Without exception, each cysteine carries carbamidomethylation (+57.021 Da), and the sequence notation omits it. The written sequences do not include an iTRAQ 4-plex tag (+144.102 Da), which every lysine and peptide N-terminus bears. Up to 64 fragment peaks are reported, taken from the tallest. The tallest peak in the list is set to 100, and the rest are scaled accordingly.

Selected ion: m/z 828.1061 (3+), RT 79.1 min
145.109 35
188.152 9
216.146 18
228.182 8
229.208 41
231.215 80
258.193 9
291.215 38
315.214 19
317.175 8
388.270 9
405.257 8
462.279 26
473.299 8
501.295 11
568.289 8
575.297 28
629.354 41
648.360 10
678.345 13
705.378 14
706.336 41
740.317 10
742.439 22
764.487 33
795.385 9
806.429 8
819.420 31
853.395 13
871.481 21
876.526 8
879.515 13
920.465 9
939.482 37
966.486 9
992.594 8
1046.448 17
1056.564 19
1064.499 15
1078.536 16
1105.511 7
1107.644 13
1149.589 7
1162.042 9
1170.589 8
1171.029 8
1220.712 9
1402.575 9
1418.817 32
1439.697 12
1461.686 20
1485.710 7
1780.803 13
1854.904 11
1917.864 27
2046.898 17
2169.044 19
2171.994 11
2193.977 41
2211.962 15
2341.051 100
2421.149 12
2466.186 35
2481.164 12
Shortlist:
#1 LMEGMLMNPTIDLDSNKK (prob. 99%)
PTMs: only the fixed ones
Elemental formula: C98[13C]9H184N25[15N]3O32S3
Calculated mass: 2481.3007 Da
Mass error: -1.7 ppm
Matched intensity: 25%
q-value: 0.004
Taxon: Neisseria gonorrhoeae
Measured neutral mass: 2481.296 Da
Assignments: 291.22 y1, 764.49 y4, 879.52 y5, 992.59 y6, 1220.71 y8, 1418.82 y10, 258.19 b1, 575.30 b4, 706.34 b5, 819.42 b6, 1064.50 b8, 678.35 a5, 145.11 tag ion

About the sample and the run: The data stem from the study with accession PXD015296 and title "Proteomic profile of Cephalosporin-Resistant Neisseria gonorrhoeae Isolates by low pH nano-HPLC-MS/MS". The sample comes from Neisseria gonorrhoeae. The study compares the whole-cell proteomes of three extended-spectrum cephalosporin-resistant Neisseria gonorrhoeae clinical isolates with the susceptible reference strain ATCC 49226 to explore resistance mechanisms. All four strains were labelled with iTRAQ 4plex, mixed, and fractionated by high-pH reversed-phase chromatography before low-pH nano-LC-MS/MS. The proteins were cleaved with trypsin. Mass spectrometer used: Q Exactive.